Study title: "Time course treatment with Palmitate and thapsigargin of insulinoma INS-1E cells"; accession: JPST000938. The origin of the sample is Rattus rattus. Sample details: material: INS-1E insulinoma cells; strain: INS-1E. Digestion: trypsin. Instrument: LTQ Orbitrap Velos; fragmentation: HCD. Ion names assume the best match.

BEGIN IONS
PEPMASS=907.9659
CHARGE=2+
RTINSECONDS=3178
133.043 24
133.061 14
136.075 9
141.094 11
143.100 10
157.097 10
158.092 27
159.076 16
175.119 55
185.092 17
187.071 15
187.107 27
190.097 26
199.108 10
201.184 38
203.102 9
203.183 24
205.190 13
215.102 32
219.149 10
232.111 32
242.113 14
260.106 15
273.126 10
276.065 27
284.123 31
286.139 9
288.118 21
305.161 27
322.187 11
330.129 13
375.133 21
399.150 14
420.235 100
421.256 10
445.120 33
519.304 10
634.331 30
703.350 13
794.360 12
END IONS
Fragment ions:
175.119,y1 +R
322.187,y2 +F
421.256,y3 +V
420.235,b1 +[iTRAQ8plex]-D
519.304,b2 +V
634.331,b3 +D
794.360,b4 +C[Carbamidomethyl]
158.092,y1-NH3
305.161,y2-NH3
286.139,internal GEV
288.118,internal TGE
375.133,internal VDC[Carbamidomethyl]
133.043,Imm-C(cam)
Rank 1: [iTRAQ8plex]-DVDC[Carbamidomethyl]VLTTGEVFR
Posterior probability: 99%
Not ruled out: none
Chemical formula: C71[13C]7H127N20[15N]O26S
Theoretical neutral mass: 1813.9187 Da
Share of listed intensity explained: 42%
Bonds covered: 7 of 12
From protein: Cytosolic iron-sulfur assembly component 3 (Ciao3, Q5BK18)
Protein positions: 267-279
Measured neutral mass: 1813.917 Da
Stretches of unproven order: V5-E10